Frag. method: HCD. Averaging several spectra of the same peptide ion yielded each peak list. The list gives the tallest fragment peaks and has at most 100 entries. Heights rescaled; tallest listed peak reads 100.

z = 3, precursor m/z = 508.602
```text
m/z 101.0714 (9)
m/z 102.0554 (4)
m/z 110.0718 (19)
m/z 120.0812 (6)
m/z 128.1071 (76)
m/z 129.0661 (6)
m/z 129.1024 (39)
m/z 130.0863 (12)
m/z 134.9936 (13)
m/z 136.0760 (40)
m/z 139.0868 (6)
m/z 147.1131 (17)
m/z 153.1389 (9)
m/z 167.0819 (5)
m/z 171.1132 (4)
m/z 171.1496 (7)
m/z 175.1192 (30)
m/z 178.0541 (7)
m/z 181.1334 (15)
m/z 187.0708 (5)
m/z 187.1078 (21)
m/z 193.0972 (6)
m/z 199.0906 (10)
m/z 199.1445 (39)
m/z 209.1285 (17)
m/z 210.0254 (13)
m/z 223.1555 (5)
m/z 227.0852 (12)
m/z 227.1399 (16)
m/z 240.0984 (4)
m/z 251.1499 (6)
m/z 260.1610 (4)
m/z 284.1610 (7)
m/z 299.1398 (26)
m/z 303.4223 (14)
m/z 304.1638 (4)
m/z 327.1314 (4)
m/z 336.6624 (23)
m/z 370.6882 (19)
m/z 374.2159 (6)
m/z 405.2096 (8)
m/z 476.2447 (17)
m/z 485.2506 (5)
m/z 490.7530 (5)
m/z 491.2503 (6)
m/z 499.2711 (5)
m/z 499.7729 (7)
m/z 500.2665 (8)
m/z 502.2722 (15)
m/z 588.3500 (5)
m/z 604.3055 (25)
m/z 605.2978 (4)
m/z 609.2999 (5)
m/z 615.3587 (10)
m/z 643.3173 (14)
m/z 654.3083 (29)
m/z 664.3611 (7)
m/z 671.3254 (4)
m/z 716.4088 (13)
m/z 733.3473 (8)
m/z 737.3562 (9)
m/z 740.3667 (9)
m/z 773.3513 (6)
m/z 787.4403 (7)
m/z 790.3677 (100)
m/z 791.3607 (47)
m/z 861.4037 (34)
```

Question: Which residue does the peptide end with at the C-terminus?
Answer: R (arginine).

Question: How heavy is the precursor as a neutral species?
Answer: Subtract 1.00728 from the m/z and multiply the result by 3: 1522.784 Da.

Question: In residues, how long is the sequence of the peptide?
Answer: 13 residues in total.

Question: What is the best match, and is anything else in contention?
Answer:
1. HIETQQATLQAQR | 0.99

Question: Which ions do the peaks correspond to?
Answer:
| m/z | ion |
|---|---|
| 101.0714 | imm(Q) |
| 102.0554 | imm(E) |
| 110.0718 | imm(H) |
| 175.1192 | y1 |
| 223.1555 | a2 |
| 251.1499 | b2 |
| 374.2159 | y3 |
| 485.2506 | y4-NH3 |
| 502.2722 | y4 |
| 609.2999 | b5 |
| 615.3587 | y5 |
| 716.4088 | y6 |
| 737.3562 | b6 |
| 787.4403 | y7 |
| 791.3607 | b7-NH3 |